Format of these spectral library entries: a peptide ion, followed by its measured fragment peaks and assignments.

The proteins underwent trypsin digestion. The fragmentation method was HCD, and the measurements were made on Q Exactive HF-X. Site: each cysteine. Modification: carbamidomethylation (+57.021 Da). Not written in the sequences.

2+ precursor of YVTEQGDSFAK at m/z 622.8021
101.073 4 immonium Q
110.073 5
129.104 20 y1-H2O
130.088 6 y1-NH3
136.078 78 immonium Y
147.115 15 y1
173.095 4
175.122 4
186.090 4 int QG
201.126 3 y2-NH3
203.105 10 int TE-CO
204.137 9
207.116 10 int SF-CO
213.090 3 int TE-H2O
218.152 5 y2
231.101 12 int TE
235.111 3 int SF
235.147 100 a2
244.133 7
246.185 6
263.142 29 b2
305.186 16
357.218 7
359.162 3 int TEQ
364.194 6 b3
365.226 3 y3
399.216 5
434.234 4
452.257 10 y4
460.248 5
498.286 5
510.236 5
520.243 3
557.302 5
570.381 8
578.258 3
604.303 7
613.784 5
616.980 6
617.313 6
633.327 5
668.394 4
670.349 13
734.347 3
735.342 11 y7-NH3
752.368 14 y7
780.363 4
813.469 5
833.417 5
845.403 3
863.399 4 y8-H2O
881.412 13 y8
887.459 4
888.446 10
899.473 3
946.457 4
976.528 4
982.460 65 y9
998.546 6
1003.472 4
1010.463 5
1045.490 3
1081.526 4 y10
1116.550 3
P(correct): 99%

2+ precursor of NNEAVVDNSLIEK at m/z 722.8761
101.073 28
129.104 19 y1-H2O
136.078 17
147.078 24
147.115 25 y1
175.121 11
184.074 19
199.183 11 int LI-CO
212.070 35 b2-NH3
216.101 14 int NE-CO
218.116 19
227.179 11 int LI
229.096 80 b2
230.118 24
235.111 20
244.096 14 int NE
258.148 11 y2-H2O
260.200 34
276.159 15 y2
283.148 9
294.185 18
300.160 9 int EAV
311.143 13
315.134 28 int NEA
324.087 11
341.114 33 b3-NH3
342.207 46
350.139 23
358.141 62 b3
375.228 21
384.155 16
385.260 41
389.244 16 y3
392.188 12
395.128 11
412.147 38 b4-NH3
413.246 9
428.215 9
429.175 44 b4
437.237 11
463.224 74
477.278 17
488.315 15
505.275 11
511.221 10 b5-NH3
528.246 16 b5
531.279 9
548.312 22
576.309 31
620.330 20
629.335 12
685.408 26
703.410 17 y6
705.355 9
714.376 10
798.495 16
818.436 44 y7
917.506 100 y8
927.533 13
1014.569 9
1016.575 57 y9
1087.614 59 y10
1129.601 38
1216.658 20 y11
P(correct): 99%

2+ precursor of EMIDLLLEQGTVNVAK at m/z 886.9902
129.104 14 y1-H2O
133.088 15
147.115 18 y1
185.094 10
199.183 16
201.126 16 y2-NH3
218.153 34 y2
227.179 22
229.121 31 int ID
233.098 31 a2
243.085 7 b2-H2O
243.137 12 int LE
261.094 53 b2
291.174 9
300.934 10
315.233 9
317.223 11 y3
329.156 8
340.263 7
342.207 28 int IDL
356.168 15 b3-H2O
358.167 17
360.163 15 int MID
374.180 15 b3
425.190 7
431.268 38 y4
442.241 8
455.298 9
471.196 40 b4-H2O
471.256 17
473.249 7 int MIDL
487.263 7
489.208 44 b4
530.338 13 y5
556.279 7
557.270 12
574.298 16 a5
582.296 7
584.268 23
586.333 7
602.294 48 b5
631.387 12 y6
635.359 10
670.362 9
688.409 50 y7
697.366 10 b6-H2O
715.379 28 b6
758.355 8
798.455 7 y8-H2O
799.442 23 y8-NH3
816.471 31 y8
828.466 8 b7
841.447 7
878.451 11
927.497 11 y9-H2O
945.512 79 y9
1006.502 10
1041.578 9 y10-NH3
1058.598 100 y10
1121.531 11
1171.682 53 y11
1234.621 7
1284.775 13 y12
1399.800 21 y13
P(correct): 99%

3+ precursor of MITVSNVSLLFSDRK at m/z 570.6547
104.054 18 immonium M
120.083 24 immonium F
129.104 15 y1-H2O
130.088 6 y1-NH3
136.078 31
147.115 11 y1
155.083 6
157.136 16
172.118 30
173.131 31
185.095 6
185.131 13
201.091 9
201.126 21
202.085 7
215.142 6
217.140 100 a2
221.131 76
229.120 6
245.135 18 b2
249.127 13
284.173 7
286.143 30
294.185 8
300.946 10
301.155 5 int VSN
303.217 8 y2
306.149 9
344.203 7
355.213 7
357.178 7
385.213 9
403.753 40
451.746 8
453.290 7
501.274 6
505.280 9 y4
523.329 6
539.341 8
594.314 5
633.358 20 y11++
642.361 5
652.341 16
660.393 8
668.381 16
682.891 8 y12++
683.380 7
709.442 10
722.383 10
733.413 31 y13++
738.371 9
765.442 15 y6
806.498 82
835.463 7
839.421 13
842.488 7
878.527 8 y7
892.489 54
902.486 19
905.559 6
938.484 7
965.554 22 y8
1187.619 11
1265.702 12 y11
P(correct): 99%